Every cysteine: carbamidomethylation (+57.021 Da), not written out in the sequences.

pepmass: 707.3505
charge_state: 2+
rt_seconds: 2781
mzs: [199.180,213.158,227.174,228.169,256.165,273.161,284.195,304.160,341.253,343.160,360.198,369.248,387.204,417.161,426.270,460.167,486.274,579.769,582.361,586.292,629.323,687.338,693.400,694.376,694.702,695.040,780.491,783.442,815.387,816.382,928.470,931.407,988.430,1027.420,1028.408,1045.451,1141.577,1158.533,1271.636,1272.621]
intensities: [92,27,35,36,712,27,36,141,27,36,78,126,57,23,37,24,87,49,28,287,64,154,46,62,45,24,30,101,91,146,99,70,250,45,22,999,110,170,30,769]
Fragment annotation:
360.198 → y3+ +GQR
586.292 → y5+ +PE
687.338 → y6+ +T
816.382 → y7+ +E
931.407 → y8+ +D
988.430 → y9+ +G
1045.451 → y10+ +G
1158.533 → y11+ +I
579.769 → y11++
256.165 → b2+ +(+43.01)-VL
369.248 → b3+ +I
426.270 → b4+ +G
228.169 → a2+
341.253 → a3+
199.180 → internal LI-CO
227.174 → internal LI
284.195 → internal LIG
343.160 → internal IGGD
Top hit: (+43.01)-VLIGGDETPEGQR, 0.99
Mods: carbamylation on the N-terminus; Molecular formula: C58H96N18O23; Calculated monoisotopic mass: 1412.6896 Da; Precursor error: -2.2 ppm; Cleavages seen: 8 of 12; From protein: UDP-glucose 6-dehydrogenase (UGDH, O60701); Position in protein: 178-190; Organism: Homo sapiens; Order not fixed by the main ion series: V1-L2, P9-E10, G11-R13

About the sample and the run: The sample analysed here came from Homo sapiens. Recorded for this sample: strain: BT-474; material: cultured breast cancer cells; extract: full proteome, hydrophilic strong anion exchange fractionation; fraction: 13. Protease used: trypsin. Fragmentation was carried out by HCD.